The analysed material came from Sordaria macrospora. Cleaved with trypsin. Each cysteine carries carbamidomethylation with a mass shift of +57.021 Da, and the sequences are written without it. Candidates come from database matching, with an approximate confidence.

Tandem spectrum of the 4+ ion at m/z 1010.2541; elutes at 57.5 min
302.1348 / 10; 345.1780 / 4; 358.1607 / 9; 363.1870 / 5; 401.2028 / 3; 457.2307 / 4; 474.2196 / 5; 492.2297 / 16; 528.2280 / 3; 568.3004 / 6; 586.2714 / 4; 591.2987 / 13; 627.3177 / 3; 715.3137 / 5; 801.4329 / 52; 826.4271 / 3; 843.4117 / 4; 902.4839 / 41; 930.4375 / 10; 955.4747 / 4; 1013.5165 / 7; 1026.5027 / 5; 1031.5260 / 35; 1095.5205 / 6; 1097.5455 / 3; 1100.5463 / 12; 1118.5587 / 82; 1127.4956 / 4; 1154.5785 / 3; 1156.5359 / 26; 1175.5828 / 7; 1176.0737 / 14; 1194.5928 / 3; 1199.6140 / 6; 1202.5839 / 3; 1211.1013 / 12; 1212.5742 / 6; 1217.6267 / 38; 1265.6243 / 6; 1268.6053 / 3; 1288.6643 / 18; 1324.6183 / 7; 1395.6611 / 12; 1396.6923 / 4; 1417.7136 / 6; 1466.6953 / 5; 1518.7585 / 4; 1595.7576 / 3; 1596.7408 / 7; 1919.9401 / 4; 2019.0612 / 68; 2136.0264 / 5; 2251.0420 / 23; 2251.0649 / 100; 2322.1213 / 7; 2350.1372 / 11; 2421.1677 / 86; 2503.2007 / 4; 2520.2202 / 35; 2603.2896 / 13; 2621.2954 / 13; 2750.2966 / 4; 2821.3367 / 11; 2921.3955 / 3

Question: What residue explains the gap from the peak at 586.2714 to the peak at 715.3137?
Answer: The gap amounts to 129.0423; the matching residue is glutamate (E) at residue mass 129.0426.

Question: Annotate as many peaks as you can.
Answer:
363.1870 → y_3 +ESK
492.2297 → y_4 +E
591.2987 → y_5 +V
801.4329 → y_7 +PI
902.4839 → y_8 +T
1031.5260 → y_9 +E
1118.5587 → y_10 +S
1217.6267 → y_11 +V
1288.6643 → y_12 +A
1417.7136 → y_13 +E
1518.7585 → y_14 +T
1194.5928 → y_34 3+
358.1607 → b_3 +VEE
457.2307 → b_4 +V
586.2714 → b_5 +E
715.3137 → b_6 +E
843.4117 → b_7 +K
930.4375 → b_8 +S
1156.5359 → b_10 +PE
1324.6183 → b_12 +PA
1395.6611 → b_13 +A
1466.6953 → b_14 +A
1595.7576 → b_15 +E
1919.9401 → b_18 +KPV
2136.0264 → b_20 +SE
2251.0649 → b_21 +D
2350.1372 → b_22 +V
1175.5828 → b_22 2+
2421.1677 → b_23 +A
1211.1013 → b_23 2+
2520.2202 → b_24 +V
2621.2954 → b_25 +T
2750.2966 → b_26 +E
2821.3367 → b_27 +A
345.1780 → y_3-H2O
474.2196 → y_4-H2O
1013.5165 → y_9-H2O
1100.5463 → y_10-H2O
1199.6140 → y_11-H2O
1202.5839 → b_23-NH3 2+
2503.2007 → b_24-NH3
2603.2896 → b_25-H2O
2322.1213 → a_22
302.1348 → internal TEA
401.2028 → internal AVTE
528.2280 → internal PVSED
568.3004 → internal PIVEE

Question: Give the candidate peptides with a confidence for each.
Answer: VEEVEEKSPEPAAAEKPVSEDVAVTEAVSETPIVEESK
Assignment confidence: 99%

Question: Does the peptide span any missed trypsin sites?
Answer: 1 altogether: after K7.

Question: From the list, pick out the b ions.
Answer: b3, b4, b5, b6, b7, b8, b10, b12, b13, b14, b15, b18, b20, b21, b22, b23, b24, b25, b26 and b27.

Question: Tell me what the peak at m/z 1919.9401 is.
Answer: m/z 1919.9401 is due to b_18, that is, the first 18 residues (VEEVEEKSPEPAAAEKPV), charge 1+.

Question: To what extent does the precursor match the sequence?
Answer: theoretical_mz=1010.2508; error=+3.3 ppm.